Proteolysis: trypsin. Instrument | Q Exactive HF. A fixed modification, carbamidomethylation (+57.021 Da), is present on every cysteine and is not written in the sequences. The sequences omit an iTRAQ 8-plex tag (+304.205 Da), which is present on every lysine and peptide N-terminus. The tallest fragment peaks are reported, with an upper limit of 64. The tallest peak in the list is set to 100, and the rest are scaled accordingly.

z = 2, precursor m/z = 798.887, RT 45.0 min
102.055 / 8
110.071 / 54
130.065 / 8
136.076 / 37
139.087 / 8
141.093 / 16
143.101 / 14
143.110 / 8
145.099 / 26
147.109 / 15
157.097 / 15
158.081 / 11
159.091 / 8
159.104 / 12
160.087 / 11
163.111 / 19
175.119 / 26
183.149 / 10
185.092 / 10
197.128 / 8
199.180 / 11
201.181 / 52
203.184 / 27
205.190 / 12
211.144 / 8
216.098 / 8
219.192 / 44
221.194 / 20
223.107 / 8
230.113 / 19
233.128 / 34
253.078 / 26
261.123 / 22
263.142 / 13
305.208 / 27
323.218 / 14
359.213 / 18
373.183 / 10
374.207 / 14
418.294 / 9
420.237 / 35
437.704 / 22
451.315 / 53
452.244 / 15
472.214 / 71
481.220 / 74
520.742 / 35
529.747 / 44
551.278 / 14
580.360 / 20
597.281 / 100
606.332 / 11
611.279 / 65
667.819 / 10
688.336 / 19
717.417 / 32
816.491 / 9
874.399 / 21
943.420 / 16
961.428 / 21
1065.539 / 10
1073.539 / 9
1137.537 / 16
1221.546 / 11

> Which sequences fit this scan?
DMHGESPYLIM (99%)

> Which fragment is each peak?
{"102.055": "E immonium", "110.071": "H immonium", "136.076": "Y immonium", "263.142": "y(2)+", "374.207": "internal PYL", "420.237": "b(1)+", "437.704": "b(5)++", "472.214": "b(6)-H2O++", "481.220": "b(6)++", "520.742": "b(7)-H2O++", "529.747": "b(7)++", "551.278": "b(2)+", "611.279": "b(8)++", "667.819": "b(9)++", "688.336": "b(3)+", "874.399": "b(5)+", "943.420": "b(6)-H2O+", "961.428": "b(6)+", "1221.546": "b(8)+"}